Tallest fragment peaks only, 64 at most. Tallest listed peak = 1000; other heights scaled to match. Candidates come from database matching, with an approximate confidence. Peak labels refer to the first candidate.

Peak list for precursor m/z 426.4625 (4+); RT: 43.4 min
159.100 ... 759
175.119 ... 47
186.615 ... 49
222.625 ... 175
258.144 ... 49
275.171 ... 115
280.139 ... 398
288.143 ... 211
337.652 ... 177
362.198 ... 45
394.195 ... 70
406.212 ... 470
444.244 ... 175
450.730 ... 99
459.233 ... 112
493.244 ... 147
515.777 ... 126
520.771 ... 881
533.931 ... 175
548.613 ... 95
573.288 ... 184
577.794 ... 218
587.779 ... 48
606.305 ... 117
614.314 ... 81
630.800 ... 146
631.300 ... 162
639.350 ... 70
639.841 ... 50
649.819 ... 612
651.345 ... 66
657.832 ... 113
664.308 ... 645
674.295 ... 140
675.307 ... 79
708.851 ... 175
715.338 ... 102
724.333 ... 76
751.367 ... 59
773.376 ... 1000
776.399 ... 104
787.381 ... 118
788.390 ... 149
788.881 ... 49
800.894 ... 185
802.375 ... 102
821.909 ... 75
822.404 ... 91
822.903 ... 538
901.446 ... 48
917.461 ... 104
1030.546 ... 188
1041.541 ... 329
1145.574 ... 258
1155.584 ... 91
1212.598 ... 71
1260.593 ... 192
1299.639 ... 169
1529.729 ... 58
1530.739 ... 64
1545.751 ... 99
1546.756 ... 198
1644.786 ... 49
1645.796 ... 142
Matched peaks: 175.119 is y1 +R; 159.100 is z1 +R; 288.143 is z2 +E; 444.244 is z3 +R; 222.625 is z3 2+; 280.139 is z4 2+ +D; 674.295 is z5 +D; 337.652 is z5 2+; 787.381 is z6 +L; 394.195 is z6 2+; 520.771 is z8 2+ +RP; 577.794 is z9 2+ +N; 606.305 is z10 2+ +G; 649.819 is z11 2+ +S; 715.338 is z12 2+ +M; 533.931 is z14 3+ +AV; 275.171 is c3 +SAV; 406.212 is c4 +M; 493.244 is c5 +S; 664.308 is c7 +GN; 917.461 is c9 +RP; 459.233 is c9 2+; 1030.546 is c10 +L; 515.777 is c10 2+; 1145.574 is c11 +D; 573.288 is c11 2+; 1260.593 is c12 +D; 630.800 is c12 2+; 708.851 is c13 2+ +R; 1545.751 is c14 +E; 773.376 is c14 2+; 675.307 is z5+H; 788.390 is z6+H; 1041.541 is z8+H; 1155.584 is z9+H; 1299.639 is z11+H; 631.300 is c12 2+ isotope
ID: SAVMSGNRPLDDRER
Match probability: 99%
PTMs: none; Chemical formula: C67H115N25O25S; Theoretical neutral mass: 1701.8217 Da; Source protein: Uncharacterized protein C1orf198 homolog (Q8C3W1); Residues: 13-27

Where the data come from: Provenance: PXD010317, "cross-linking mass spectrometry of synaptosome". Taxon: Mus musculus. Experimental condition: run type: fraction series; strain: C57BL/6; material: hippocampus; extract: synaptosome fraction; treatment: DSSO cross-linking; fraction: SCX fraction 19. The digest was prepared with trypsin. Instrument and fragmentation method: LTQ Orbitrap Elite, ETD.